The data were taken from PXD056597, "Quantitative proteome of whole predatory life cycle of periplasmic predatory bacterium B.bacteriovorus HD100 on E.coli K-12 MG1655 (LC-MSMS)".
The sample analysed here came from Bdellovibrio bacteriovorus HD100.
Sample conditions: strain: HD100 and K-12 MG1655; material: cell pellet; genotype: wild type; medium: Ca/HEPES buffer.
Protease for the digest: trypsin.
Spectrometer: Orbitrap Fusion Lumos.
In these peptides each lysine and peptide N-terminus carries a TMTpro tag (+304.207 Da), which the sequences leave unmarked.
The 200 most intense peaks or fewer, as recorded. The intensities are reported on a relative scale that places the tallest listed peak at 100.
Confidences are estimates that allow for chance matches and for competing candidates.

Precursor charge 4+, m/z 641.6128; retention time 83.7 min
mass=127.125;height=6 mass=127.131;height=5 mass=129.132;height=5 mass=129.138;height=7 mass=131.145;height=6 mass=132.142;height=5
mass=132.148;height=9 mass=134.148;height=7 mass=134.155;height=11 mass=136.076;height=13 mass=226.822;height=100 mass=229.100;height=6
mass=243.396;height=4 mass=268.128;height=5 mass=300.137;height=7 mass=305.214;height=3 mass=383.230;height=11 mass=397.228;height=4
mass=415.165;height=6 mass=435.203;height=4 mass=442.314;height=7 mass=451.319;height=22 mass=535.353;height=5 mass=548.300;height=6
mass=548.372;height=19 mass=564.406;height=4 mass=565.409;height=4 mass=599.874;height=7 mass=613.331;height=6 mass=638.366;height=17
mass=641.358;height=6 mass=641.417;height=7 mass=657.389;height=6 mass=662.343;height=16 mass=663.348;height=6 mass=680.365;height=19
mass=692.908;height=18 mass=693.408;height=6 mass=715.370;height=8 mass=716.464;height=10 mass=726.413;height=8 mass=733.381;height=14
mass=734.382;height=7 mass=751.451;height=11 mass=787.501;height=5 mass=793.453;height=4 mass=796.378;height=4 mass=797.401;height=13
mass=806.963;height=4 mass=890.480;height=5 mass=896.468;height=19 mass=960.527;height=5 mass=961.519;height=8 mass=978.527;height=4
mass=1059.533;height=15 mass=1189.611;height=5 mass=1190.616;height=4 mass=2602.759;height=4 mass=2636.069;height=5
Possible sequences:
1. VM[Oxidation]EIADTVADEWKK [near certain]
Modifications: oxidation on M2
Molecular formula: C96[13C]21H190N20[15N]6O34S
Calculated monoisotopic mass: 2562.4185 Da
Precursor mass error: +1.4 ppm
Bond coverage: 7 of 13
Taxon: Bdellovibrio bacteriovorus
Neutral mass: 2562.422 Da
Peak annotations: 127.125: reporter ion; 127.131: reporter ion; 129.132: reporter ion; 129.138: reporter ion; 131.145: reporter ion; 132.142: reporter ion; 132.148: reporter ion; 134.148: reporter ion; 134.155: reporter ion; 305.214: intact tag; 442.314: y2++; 451.319: y1+; 535.353: y3++; 599.874: y4++; 657.389: y5++; 680.365: b3+; 692.908: y6++; 693.408: y6++ isotope